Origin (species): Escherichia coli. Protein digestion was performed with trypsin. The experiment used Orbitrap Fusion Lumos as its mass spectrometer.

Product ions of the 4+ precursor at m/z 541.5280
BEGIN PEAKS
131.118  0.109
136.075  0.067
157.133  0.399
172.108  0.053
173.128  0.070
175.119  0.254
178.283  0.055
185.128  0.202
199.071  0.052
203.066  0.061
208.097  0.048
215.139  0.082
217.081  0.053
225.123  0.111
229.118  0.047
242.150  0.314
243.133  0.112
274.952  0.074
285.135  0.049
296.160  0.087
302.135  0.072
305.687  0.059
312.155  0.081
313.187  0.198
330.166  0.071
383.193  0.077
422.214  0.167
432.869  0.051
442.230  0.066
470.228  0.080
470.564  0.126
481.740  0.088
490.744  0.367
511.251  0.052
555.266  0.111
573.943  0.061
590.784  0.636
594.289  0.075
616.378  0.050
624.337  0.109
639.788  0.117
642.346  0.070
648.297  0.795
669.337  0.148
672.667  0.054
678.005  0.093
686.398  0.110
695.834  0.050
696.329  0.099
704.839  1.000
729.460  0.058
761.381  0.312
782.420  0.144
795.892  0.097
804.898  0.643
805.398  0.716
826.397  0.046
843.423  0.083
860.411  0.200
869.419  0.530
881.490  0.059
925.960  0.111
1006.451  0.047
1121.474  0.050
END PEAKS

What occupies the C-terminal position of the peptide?
R (arginine).

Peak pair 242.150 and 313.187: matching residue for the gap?
gap=71.037; residue=alanine (A); residue mass=71.037

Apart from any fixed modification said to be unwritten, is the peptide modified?
None to report.

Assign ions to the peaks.
y1 (175.12); y6 (843.42); y6^2+ (422.21); y7^2+ (490.74); y8^2+ (555.27); y9^2+ (590.78); y10^2+ (648.30); y11^2+ (704.84); y11^3+ (470.23); y12^2+ (761.38); y13^2+ (804.90); y14^2+ (869.42); y15^2+ (925.96); b2 (242.15); b3 (313.19); b6 (642.35); y6-NH3 (826.40); y7-H2O^2+ (481.74); y10-NH3^2+ (639.79); y11-H2O^2+ (695.83); y11-NH3^2+ (696.33); y13-H2O^2+ (795.89); y14-H2O^2+ (860.41); b2-NH3 (225.12); b3-NH3 (296.16); b6-H2O (624.34); AL-CO internal (157.13); AL internal (185.13); ES-H2O internal (199.07); LE-CO internal (215.14); ES internal (217.08); LD internal (229.12); LE internal (243.13); LES-H2O internal (312.16); LES internal (330.17); QALE internal (442.23); y11^3+ iso1 (470.56); y13^2+ iso1 (805.40)

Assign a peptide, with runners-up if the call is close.
IQALESILDAEHPNWRDR
ID confidence: firm, 99%
Other contenders: -

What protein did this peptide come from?
Phage shock protein B (pspB, P0AFN1), residues 57 to 74.

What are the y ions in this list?
y1, y6, y7, y8, y9, y10, y11, y12, y13, y14 and y15.